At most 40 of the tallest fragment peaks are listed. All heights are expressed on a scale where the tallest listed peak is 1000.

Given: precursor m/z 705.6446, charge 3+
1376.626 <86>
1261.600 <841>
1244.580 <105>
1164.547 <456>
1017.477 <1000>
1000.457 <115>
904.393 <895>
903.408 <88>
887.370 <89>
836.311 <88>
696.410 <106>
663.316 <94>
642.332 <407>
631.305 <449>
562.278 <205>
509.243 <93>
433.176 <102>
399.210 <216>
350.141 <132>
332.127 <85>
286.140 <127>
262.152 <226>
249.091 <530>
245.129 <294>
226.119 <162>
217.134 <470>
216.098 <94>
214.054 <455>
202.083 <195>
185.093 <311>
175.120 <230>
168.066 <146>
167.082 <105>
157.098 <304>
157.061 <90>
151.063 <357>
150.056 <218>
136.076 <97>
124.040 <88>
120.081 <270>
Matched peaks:
175.120  y1
262.152  y2
399.210  y3
562.278  y4
904.393  y8
1017.477  y9
509.243  y9++
1164.547  y10
1261.600  y11
631.305  y11++
1376.626  y12
249.091  b2
350.141  b3
887.370  y8-NH3
1000.457  y9-NH3
1244.580  y11-NH3
185.093  b2-CH4SO
286.140  b3-CH4SO
332.127  b3-H2O
433.176  b4-H2O
836.311  b8-H2O
202.083  internal NS
216.098  internal TN
217.134  internal PF-CO
245.129  internal PF
120.081  immonium F
136.076  immonium Y
Hits:
1. TM[Oxidation]TTNSSDPFLN[Ammonia-loss]SGTYHSR [70%]
2. something unlisted [30%]

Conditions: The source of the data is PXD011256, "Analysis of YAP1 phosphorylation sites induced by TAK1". The biological source of the sample is Homo sapiens. Recorded for this sample: strain: HEK293T; material: cells; genotype: Flag-YAP with HA-TAK1 overexpression; extract: anti-Flag immunoprecipitate (YAP). Peptides were produced with trypsin as the protease. Instrument: LTQ Orbitrap Elite; fragmentation: HCD.